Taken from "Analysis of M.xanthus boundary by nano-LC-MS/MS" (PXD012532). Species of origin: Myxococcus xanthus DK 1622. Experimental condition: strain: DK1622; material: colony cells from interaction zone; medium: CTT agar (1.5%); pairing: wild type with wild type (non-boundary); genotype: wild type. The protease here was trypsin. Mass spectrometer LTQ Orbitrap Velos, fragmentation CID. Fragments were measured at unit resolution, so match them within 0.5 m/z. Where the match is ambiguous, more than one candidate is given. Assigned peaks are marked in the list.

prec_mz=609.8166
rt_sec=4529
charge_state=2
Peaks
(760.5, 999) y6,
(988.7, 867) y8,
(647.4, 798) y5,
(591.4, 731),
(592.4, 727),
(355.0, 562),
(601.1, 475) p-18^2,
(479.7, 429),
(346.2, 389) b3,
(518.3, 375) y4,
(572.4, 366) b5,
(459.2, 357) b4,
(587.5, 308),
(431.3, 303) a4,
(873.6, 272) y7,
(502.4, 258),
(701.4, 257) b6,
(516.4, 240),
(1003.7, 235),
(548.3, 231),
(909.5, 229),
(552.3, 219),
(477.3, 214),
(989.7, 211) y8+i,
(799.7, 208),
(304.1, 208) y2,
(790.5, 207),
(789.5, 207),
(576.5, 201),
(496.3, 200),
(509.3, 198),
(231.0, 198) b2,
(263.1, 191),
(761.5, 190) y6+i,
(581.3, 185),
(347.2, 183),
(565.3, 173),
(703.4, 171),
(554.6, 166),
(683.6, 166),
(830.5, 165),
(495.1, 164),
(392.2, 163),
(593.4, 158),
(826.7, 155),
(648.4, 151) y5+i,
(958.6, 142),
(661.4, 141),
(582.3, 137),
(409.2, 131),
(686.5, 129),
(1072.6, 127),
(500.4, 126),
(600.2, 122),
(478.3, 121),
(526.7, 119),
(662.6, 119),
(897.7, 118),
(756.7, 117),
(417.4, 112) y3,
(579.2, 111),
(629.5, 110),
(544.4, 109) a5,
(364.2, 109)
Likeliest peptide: TEDILETIER
Chance of being right: 0.99
Modifications: none | Chemical formula: C51H87N13O21 | Calculated monoisotopic mass: 1217.6139 Da | Precursor error: +3.9 ppm | Bond coverage: 7 of 9 | Protein: Kynureninase (kynU, Q1DDU5) | Location: 174-183 | Precursor neutral mass: 1217.619 Da | Order taken from the database: T1-E2, E9-R10